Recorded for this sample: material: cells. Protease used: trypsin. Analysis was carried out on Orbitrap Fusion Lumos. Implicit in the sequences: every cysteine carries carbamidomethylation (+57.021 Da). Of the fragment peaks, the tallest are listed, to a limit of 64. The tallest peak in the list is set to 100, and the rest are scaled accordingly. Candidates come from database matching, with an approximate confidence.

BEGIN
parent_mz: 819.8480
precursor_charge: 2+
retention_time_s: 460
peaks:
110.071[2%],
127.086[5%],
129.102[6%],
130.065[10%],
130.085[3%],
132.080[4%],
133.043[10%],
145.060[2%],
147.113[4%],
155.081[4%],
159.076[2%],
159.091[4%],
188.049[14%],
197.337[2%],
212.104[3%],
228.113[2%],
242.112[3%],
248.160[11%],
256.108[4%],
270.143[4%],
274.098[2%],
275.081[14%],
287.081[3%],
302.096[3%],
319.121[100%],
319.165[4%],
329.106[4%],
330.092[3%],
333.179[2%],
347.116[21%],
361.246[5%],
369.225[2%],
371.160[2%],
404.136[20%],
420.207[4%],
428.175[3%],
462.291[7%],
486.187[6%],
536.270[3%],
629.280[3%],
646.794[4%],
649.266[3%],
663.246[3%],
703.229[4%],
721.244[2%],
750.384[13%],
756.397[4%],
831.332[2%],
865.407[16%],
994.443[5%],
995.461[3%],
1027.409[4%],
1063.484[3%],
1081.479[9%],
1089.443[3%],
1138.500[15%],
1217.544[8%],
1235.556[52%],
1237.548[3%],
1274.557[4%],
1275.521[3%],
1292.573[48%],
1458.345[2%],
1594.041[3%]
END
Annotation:
y1	147.11
y2	248.16
y3	361.25
y4	462.29
y6	750.38
y7	865.41
y8	994.44
y9	1081.48
y10	1138.50
y11	1235.56
y12	1292.57
y12 2+	646.79
b2	347.12
b3	404.14
y1-H2O	129.10
y1-NH3	130.09
y11-H2O	1217.54
y12-H2O	1274.56
b2-H2O	329.11
a1	133.04
a2	319.12
int(GP-CO)	127.09
int(GS)	145.06
int(GP)	155.08
int(GPG)	212.10
int(PGS)	242.11
immonium W	159.09
Suggested sequence: CWGPGSEDCQTLTK (prob. 99%)
Formula: C67H103N19O25S2 | Explained intensity: 74% | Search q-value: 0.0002 | Precursor neutral mass: 1637.681 Da